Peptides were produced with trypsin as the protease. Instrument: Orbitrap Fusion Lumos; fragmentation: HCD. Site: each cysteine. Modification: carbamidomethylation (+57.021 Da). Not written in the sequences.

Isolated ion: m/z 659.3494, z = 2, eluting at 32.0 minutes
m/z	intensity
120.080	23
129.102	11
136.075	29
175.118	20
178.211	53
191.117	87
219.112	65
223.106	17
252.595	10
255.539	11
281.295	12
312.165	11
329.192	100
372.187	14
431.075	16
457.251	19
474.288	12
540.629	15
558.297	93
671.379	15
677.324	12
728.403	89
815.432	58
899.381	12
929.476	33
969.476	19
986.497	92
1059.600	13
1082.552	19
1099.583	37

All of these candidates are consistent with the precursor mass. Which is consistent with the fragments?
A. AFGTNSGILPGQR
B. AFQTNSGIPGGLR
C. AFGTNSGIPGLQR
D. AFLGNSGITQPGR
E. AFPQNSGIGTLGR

D
How many b and y ions match? 4 for A, 3 for B, 3 for C, 11 for D and 3 for E.

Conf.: high
Identified fragments:
120.080 Imm-F
175.118 y1
191.117 a2
219.112 b2
312.165 y3-NH3
329.192 y3
372.187 internal LGNS
457.251 y4
558.297 y5
671.379 y6
728.403 y7
815.432 y8
929.476 y9
969.476 y10-NH3
986.497 y10
1082.552 y11-NH3
1099.583 y11